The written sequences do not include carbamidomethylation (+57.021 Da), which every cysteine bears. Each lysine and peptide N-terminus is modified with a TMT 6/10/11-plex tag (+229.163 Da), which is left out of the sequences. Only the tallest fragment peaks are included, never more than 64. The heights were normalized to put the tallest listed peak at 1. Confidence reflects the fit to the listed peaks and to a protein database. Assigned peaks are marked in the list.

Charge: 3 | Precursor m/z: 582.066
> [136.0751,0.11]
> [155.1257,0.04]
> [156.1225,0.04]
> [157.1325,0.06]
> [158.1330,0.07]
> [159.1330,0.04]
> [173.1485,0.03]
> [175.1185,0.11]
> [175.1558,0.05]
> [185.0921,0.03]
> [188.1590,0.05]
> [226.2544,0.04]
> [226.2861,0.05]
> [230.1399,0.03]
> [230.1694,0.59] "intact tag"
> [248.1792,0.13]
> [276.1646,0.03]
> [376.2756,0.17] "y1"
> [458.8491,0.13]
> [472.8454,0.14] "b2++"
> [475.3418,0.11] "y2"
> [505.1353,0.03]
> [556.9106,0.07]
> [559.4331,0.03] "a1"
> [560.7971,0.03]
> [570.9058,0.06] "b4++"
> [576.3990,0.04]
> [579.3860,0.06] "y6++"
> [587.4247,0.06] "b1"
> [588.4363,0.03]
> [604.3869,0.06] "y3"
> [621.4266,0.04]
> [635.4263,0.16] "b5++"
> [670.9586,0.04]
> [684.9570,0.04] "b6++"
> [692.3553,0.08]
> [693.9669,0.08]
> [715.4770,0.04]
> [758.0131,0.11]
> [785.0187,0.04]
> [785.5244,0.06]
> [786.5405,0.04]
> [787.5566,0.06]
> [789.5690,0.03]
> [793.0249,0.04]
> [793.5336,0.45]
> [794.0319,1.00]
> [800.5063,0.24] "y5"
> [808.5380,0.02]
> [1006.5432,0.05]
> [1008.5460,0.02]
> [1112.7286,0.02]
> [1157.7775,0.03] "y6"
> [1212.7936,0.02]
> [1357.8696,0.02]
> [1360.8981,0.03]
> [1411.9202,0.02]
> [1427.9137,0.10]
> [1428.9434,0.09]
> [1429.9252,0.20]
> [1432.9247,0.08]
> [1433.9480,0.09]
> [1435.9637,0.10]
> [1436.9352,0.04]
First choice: KKPVEVK
Certainty: 99%
Matched intensity: 29%
Cleavages seen: 5 of 6
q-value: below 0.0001
From protein: FACT complex subunit SSRP1 (SSRP1, Q08945)
Taxon: Homo sapiens
Neutral mass: 1743.176 Da

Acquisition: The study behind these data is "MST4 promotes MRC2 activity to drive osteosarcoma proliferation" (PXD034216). This one is from Homo sapiens. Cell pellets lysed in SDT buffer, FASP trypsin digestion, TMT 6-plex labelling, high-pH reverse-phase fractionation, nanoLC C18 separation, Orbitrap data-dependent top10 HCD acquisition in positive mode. Experimental condition: strain: SaOS-2; material: osteosarcoma cells; tmt mix: MST4 overexpression and empty vector control, three replicates each. Proteins were proteolysed with trypsin. MS/MS on Orbitrap Fusion, fragmentation by HCD.